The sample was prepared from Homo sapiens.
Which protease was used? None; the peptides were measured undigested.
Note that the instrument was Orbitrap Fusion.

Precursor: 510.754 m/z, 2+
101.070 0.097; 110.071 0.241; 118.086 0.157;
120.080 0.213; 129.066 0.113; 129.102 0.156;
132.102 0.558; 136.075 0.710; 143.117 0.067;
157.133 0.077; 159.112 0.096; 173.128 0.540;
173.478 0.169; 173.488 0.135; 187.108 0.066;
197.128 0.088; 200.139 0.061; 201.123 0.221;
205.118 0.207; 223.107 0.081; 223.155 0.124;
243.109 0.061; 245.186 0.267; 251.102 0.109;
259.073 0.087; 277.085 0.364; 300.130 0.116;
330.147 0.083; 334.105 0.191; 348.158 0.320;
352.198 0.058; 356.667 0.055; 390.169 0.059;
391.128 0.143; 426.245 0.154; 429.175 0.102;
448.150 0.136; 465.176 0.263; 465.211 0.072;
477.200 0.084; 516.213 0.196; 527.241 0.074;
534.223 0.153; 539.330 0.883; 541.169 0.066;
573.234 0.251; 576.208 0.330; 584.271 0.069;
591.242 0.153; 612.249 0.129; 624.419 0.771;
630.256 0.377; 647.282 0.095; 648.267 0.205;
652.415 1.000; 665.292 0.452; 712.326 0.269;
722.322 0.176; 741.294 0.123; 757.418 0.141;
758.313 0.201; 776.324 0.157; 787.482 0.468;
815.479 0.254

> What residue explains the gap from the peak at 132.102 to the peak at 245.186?
The gap comes to 113.084. The residue that fits is leucine or isoleucine (L/I), residue mass 113.084.

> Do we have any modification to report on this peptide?
Yes. On the peptide: oxidation on M3.

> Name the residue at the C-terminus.
Residue: leucine or isoleucine (L/I).

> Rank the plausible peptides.
SIM(ox)EGGGQIL (secure, 99%)

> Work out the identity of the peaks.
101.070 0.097 [immonium Q]; 110.071 0.241 [?]; 118.086 0.157 [?];
120.080 0.213 [?]; 129.066 0.113 [?]; 129.102 0.156 [?];
132.102 0.558 [y1]; 136.075 0.710 [?]; 143.117 0.067 [?];
157.133 0.077 [?]; 159.112 0.096 [?]; 173.128 0.540 [a2];
173.478 0.169 [?]; 173.488 0.135 [?]; 187.108 0.066 [?];
197.128 0.088 [?]; 200.139 0.061 [?]; 201.123 0.221 [b2];
205.118 0.207 [?]; 223.107 0.081 [?]; 223.155 0.124 [?];
243.109 0.061 [GGQ internal]; 245.186 0.267 [y2]; 251.102 0.109 [?];
259.073 0.087 [?]; 277.085 0.364 [?]; 300.130 0.116 [GGGQ internal];
330.147 0.083 [b3-18]; 334.105 0.191 [M(ox)EG internal]; 348.158 0.320 [b3];
352.198 0.058 [?]; 356.667 0.055 [?]; 390.169 0.059 [IM(ox)E internal];
391.128 0.143 [M(ox)EGG internal]; 426.245 0.154 [?]; 429.175 0.102 [?];
448.150 0.136 [?]; 465.176 0.263 [?]; 465.211 0.072 [?];
477.200 0.084 [b4]; 516.213 0.196 [b5-18]; 527.241 0.074 [?];
534.223 0.153 [b5]; 539.330 0.883 [?]; 541.169 0.066 [?];
573.234 0.251 [b6-18]; 576.208 0.330 [?]; 584.271 0.069 [?];
591.242 0.153 [b6]; 612.249 0.129 [?]; 624.419 0.771 [?];
630.256 0.377 [b7-18]; 647.282 0.095 [?]; 648.267 0.205 [b7];
652.415 1.000 [?]; 665.292 0.452 [?]; 712.326 0.269 [b8-64];
722.322 0.176 [?]; 741.294 0.123 [?]; 757.418 0.141 [?];
758.313 0.201 [b8-18]; 776.324 0.157 [b8]; 787.482 0.468 [?];
815.479 0.254 [?]

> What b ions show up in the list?
b2, b3, b4, b5, b6, b7 and b8.

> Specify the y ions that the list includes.
y1 and y2.

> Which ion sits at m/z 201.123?
m/z 201.123 corresponds to b2, i.e. the first 2 residues (SI), charge 1+.

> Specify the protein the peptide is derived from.
RNA 3'-terminal phosphate cyclase (RTCA, O00442), residues 11 to 20.